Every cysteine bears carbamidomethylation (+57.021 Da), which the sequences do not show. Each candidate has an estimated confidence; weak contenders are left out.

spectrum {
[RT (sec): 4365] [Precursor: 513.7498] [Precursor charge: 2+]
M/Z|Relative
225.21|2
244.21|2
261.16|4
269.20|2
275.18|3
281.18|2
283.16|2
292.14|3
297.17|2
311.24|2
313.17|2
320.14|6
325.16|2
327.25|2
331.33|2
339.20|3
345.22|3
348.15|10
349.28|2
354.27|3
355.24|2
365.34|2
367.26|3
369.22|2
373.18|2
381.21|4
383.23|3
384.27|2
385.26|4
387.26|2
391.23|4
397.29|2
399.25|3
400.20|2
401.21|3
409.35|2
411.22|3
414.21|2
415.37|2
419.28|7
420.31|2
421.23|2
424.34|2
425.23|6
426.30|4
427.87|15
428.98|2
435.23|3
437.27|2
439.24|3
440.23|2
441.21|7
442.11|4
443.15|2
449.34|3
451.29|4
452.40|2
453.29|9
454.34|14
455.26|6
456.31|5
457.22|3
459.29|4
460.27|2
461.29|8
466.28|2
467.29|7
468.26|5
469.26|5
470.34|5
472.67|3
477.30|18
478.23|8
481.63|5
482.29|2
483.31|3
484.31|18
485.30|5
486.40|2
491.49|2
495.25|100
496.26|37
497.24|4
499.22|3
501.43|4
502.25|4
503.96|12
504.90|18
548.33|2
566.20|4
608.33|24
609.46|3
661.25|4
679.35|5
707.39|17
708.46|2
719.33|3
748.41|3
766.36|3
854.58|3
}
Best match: N[+0.9840]GFVM[+15.9949]LSNK, 99%
Mods: deamidation on N1 and oxidation on M5
Monoisotopic mass: 1025.4852 Da
Explained intensity: 23%
Cleavages seen: 6 of 8
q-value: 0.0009
Source protein: Vitamin K-dependent protein S (PROS1, P07225)
Protein positions: 188-196
Organism: Homo sapiens
Precursor neutral mass: 1025.485 Da
Order not shown by the fragments: N1-G2, N8-K9
What each peak is: {"261.16": "y2", "292.14": "a3", "320.14": "b3", "348.15": "y3", "401.21": "b4-H2O", "419.28": "b4", "420.31": "b4 iso1", "427.87": "y7^2+", "461.29": "y4", "504.90": "parent-H2O^2+", "566.20": "b5", "608.33": "y5", "609.46": "y5 iso1", "679.35": "b6", "707.39": "y6", "708.46": "y6 iso1", "766.36": "b7"}

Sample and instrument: This sample is of Homo sapiens origin. Conditions of this sample: material: carotid atherosclerotic plaque tissue; clinical group: carotid atherosclerosis; method: SDS-PAGE in-gel tryptic digest, label-free LC-MS/MS; fraction: gel band 7. Enzymatic digestion was performed using trypsin. Method used for fragmentation: CID. Fragment tolerance: 0.5 m/z.